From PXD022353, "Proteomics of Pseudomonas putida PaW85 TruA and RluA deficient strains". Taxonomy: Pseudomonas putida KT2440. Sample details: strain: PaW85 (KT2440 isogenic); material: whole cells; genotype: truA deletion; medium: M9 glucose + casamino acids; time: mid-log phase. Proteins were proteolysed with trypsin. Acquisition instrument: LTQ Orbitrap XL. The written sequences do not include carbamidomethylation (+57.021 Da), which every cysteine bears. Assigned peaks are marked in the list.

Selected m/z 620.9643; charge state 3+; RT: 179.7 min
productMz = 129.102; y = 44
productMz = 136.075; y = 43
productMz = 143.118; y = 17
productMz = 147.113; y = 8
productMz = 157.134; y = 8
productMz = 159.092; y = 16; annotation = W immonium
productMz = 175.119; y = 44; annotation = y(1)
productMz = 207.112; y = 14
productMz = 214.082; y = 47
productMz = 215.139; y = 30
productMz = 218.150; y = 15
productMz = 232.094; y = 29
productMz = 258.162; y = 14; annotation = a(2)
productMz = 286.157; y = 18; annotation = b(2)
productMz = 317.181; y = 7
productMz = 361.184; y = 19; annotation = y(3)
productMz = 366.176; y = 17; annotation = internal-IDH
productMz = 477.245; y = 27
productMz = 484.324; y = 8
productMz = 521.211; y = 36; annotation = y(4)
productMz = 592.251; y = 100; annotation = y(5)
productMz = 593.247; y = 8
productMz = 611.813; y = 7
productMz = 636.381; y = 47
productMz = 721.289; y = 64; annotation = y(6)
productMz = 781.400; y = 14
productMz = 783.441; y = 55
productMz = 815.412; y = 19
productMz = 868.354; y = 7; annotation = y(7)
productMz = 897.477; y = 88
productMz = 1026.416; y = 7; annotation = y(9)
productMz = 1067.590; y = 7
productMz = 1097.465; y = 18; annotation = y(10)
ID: VWIDHLAASFEACGER
Probability: 99%
Other contenders: nothing close
PTMs: only the fixed ones
Chemical formula: C82H121N23O25S
Theoretical neutral mass: 1859.8625 Da
Precursor mass error: +4.6 ppm
Matched intensity: 40%
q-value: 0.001
Protein: Transcriptional regulator, LysR family (PP_2865, Q88IY4)
Species: Pseudomonas putida
Residues whose order the peaks leave open: V1-W2, I3-L6, A8-S9, G14-E15